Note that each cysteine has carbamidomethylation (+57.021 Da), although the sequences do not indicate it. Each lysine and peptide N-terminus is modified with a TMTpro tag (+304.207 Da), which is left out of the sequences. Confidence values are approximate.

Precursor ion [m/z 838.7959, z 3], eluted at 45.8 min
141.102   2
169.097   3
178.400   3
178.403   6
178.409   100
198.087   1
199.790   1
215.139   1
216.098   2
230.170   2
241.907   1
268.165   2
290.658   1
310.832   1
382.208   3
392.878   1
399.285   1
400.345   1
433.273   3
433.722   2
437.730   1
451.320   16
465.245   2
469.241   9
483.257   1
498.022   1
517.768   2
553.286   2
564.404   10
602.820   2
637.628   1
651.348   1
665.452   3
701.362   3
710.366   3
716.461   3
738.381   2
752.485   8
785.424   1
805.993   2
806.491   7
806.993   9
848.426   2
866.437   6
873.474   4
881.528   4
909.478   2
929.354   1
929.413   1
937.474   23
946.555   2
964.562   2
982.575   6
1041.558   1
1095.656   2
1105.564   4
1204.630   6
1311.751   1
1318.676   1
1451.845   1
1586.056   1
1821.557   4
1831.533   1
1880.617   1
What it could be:
  QM(+15.99)ASQAPAVNTLTESTLK, 99%
Calculated monoisotopic mass: 2513.3656 Da; Precursor mass error: +0.1 ppm; Matched intensity: 37%; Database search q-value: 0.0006; Source protein: Nuclear pore complex protein Nup214 (NUP214, P35658); Position in protein: 1100-1117; Protein's organism: Homo sapiens
Interpreted peaks:
ion	m/z
y1	451.320
y2	564.404
y3	665.452
y4	752.485
y5	881.528
y6	982.575
y7	1095.656
y17++	1041.558
b1	433.273
b3	651.348
b4	738.381
b5	866.437
b6	937.474
b8	1105.564
b9	1204.630
b10	1318.676
y6-H2O	964.562
b5-H2O	848.426
b6-CH4SO	873.474
a6	909.478
int(PAV)	268.165
int(PAVN)	382.208
int(PAVNT)	483.257

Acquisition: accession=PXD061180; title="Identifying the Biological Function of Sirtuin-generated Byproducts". The sample was sourced from Homo sapiens. Sample details: strain: HCT116; material: cell lysate; extract: soluble fraction after 48-58 °C heat gradient; multiplexed treatments: water control, O-acetyl-ADP-ribose, ADP-ribose, nicotinamide, NAD, AMP (1 mM each). Protease used: trypsin. Precursors were fragmented using HCD; instrument: Orbitrap Fusion Lumos.